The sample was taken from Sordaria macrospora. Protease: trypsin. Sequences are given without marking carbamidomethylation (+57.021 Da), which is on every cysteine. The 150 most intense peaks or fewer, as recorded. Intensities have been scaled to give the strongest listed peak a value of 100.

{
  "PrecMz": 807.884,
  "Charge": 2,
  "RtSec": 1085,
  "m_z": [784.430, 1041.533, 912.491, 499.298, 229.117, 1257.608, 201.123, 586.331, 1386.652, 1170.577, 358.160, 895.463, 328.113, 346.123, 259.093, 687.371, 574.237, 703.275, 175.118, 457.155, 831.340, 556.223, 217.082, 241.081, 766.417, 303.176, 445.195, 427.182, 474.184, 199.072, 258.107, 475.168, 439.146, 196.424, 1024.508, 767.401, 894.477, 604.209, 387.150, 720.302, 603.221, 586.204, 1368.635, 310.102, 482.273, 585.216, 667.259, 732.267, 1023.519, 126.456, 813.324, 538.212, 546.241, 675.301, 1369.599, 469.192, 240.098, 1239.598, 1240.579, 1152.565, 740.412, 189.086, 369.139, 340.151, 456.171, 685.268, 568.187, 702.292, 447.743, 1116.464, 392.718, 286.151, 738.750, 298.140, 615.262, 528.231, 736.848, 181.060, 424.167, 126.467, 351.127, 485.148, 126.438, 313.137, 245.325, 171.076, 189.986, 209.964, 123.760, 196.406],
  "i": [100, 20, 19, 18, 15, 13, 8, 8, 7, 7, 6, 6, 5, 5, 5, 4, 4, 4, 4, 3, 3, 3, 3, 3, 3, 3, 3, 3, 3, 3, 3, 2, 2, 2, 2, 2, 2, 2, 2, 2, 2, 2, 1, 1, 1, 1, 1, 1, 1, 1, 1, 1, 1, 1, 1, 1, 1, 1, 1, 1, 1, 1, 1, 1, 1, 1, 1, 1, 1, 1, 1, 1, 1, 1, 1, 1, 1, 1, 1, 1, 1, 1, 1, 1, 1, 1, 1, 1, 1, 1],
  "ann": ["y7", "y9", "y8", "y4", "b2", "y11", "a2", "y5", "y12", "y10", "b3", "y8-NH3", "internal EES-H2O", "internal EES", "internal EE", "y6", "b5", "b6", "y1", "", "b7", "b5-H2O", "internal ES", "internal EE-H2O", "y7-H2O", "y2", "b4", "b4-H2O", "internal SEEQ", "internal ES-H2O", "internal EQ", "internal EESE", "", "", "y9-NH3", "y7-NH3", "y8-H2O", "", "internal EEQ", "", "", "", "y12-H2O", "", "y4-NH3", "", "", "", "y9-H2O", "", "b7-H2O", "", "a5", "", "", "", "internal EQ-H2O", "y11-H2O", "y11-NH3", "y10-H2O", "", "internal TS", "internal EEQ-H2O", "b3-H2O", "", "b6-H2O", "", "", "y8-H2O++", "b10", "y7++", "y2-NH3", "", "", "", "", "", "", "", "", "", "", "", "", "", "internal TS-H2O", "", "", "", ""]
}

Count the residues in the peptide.
The peptide has 14 residues.

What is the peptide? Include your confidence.
VEESEEQPTSPVQR, near certain

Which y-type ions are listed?
y1, y2, y4, y5, y6, y7, y8, y9, y10, y11 and y12.

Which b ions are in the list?
b2, b3, b4, b5, b6, b7 and b10.

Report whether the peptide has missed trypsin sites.
None.